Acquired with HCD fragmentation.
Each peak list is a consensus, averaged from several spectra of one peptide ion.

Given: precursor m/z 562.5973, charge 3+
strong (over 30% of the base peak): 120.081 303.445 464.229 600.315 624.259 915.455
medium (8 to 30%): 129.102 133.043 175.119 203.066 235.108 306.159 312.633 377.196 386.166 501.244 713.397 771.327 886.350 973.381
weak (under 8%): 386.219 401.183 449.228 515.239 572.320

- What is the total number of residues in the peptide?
  It contains 14 residues.

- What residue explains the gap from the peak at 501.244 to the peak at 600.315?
  Observed difference: 99.071. Matching residue: valine (V). Residue mass: 99.068.

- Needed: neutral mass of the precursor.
  1684.770 Da, calculated as (m/z − 1.00728) × 3.

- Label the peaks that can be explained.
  {"y1 +R": 175.119, "y2 +M": 306.159, "y3 +A": 377.196, "y4 +S": 464.229, "y5 +C[+57.0215]": 624.259, "y5^2": 312.633, "y6 +F": 771.327, "y6^2": 386.166, "y7 +D": 886.350, "y8 +S": 973.381, "b3 +KAW": 386.219, "b4 +D": 501.244, "b5 +V": 600.315, "b6 +L": 713.397, "b8 +SD": 915.455, "b8-H2O^2": 449.228, "a5": 572.320, "int. SD": 203.066, "int. WDV": 401.183, "imm F": 120.081, "imm C(cam)": 133.043}

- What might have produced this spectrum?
  * KAWDVLSDFC[+57.0215]SAMR, probability 0.99

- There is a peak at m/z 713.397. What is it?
  m/z 713.397 is assigned as b6, that is, the first 6 residues (KAWDVL), charge 1+.

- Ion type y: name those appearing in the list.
  y1, y2, y3, y4, y5, y6, y7 and y8.